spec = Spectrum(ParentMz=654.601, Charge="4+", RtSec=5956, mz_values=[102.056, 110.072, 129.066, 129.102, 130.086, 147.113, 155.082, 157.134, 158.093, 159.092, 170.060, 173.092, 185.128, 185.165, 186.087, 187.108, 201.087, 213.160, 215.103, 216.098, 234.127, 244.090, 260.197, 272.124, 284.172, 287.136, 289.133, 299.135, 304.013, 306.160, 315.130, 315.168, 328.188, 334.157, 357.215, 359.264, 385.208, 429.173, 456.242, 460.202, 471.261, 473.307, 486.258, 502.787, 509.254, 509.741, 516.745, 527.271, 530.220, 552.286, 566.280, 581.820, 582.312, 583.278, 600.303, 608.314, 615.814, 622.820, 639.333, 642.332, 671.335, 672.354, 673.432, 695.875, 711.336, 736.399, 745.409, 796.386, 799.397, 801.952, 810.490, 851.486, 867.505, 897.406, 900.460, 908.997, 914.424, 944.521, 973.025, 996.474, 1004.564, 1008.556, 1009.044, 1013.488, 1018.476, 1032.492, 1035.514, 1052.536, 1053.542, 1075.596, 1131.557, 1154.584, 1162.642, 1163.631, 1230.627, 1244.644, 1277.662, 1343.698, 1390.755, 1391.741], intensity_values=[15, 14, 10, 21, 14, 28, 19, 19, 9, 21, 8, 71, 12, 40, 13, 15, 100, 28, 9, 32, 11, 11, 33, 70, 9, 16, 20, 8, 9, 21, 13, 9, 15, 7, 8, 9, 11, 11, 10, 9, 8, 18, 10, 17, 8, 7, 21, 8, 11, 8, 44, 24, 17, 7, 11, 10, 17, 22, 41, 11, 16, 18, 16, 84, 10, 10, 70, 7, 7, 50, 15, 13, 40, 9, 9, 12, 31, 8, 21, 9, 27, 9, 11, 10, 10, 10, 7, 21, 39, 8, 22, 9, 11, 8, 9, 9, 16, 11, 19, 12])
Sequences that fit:
- AEALTNAGADVLVLDSAHGHSINVLK, probability 99%
PTMs: none; Molecular formula: C113H187N33O38; Calculated monoisotopic mass: 2614.3715 Da; Matched intensity: 69%; Protein match: Inosine-5'-monophosphate dehydrogenase (guaB, A0AAI8ML05); Location: 230-255; Organism: Helicobacter cinaedi; Residues the ladder does not order: A1-E2, S21-I22
Assigned peaks: b2 201.087 | y13 2+ 695.875 | a2 173.092 | b3 272.124 | y14 2+ 745.409 | y15 2+ 801.952 | y12 2+ 639.333 | y8 867.505 | VL-CO internal 185.165 | y2 260.197 | TN internal 216.098 | b10 914.424 | VL internal 213.160 | y1 147.113 | y9 1004.564 | y11 2+ 581.820 | y19 2+ 973.025 | y1-H2O 129.102 | y13 1390.755 | AL-CO internal 157.134 | y4 473.307 | y9 2+ 502.787 | TNA internal 287.136 | b7 671.335 | y12 1277.662 | y6 673.432 | immonium E 102.056 | DVL internal 328.188 | DV-CO internal 187.108 | y7 810.490 | y1-NH3 130.086 | immonium H 110.072 | y16 2+ 851.486 | AGAD internal 315.130 | NA internal 186.087 | y17 2+ 908.997 | AL internal 185.128 | y11 1162.642 | b6 600.303 | b4 385.208 | b5 486.258 | b11 1013.488 | b8-NH3 711.336 | AG internal 129.066 | y14-H2O 2+ 736.399 | b10-NH3 897.406 | DV internal 215.103 | SIN internal 315.168 | b11-NH3 996.474 | y3 359.264 | NA-CO internal 158.093 | y20 2+ 1008.556 | y23-H2O 2+ 1163.631 | a4 357.215 | y18 2+ 944.521 | y10 1075.596 | b6-NH3 583.278 | b9 799.397

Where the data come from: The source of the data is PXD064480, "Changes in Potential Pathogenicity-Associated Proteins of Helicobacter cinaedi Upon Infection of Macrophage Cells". Taxonomy: Helicobacter cinaedi CCUG 18818 = ATCC BAA-847. The sample: strain: ATCC BAA-847. Protein digestion was performed with trypsin. Instrument of acquisition: Q Exactive HF.